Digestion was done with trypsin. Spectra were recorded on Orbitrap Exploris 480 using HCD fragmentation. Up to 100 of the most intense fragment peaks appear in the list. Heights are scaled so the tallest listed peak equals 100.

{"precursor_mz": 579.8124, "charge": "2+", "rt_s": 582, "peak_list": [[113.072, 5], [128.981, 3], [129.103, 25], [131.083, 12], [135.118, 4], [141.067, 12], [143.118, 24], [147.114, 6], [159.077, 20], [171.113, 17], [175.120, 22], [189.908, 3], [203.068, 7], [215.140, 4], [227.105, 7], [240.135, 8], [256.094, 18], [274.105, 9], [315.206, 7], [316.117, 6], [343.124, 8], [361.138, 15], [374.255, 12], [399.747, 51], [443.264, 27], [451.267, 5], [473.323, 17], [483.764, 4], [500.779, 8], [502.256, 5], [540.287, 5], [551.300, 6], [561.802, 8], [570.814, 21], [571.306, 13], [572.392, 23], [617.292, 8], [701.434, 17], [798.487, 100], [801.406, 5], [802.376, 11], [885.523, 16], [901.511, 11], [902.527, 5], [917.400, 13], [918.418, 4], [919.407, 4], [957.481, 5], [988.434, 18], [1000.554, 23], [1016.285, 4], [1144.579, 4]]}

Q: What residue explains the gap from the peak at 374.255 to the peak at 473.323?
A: The spacing comes out at 99.068. That corresponds to valine (V), residue mass 99.068.

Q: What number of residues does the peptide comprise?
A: 11 residues.

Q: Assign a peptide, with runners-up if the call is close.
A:
1. GTDSPEVVAKR: 0.99

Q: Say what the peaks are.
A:
ion	m/z
a2	131.083
b2-H2O	141.067
internal VA-CO	143.118
b2	159.077
internal VA	171.113
y1	175.120
internal DS	203.068
internal PE	227.105
b3-H2O	256.094
b3	274.105
b4-H2O	343.124
b4	361.138
y3	374.255
y7++	399.747
y8++	443.264
y4	473.323
y9++	500.779
y10++	551.300
y5	572.392
y6	701.434
y7	798.487
y8	885.523
y9	1000.554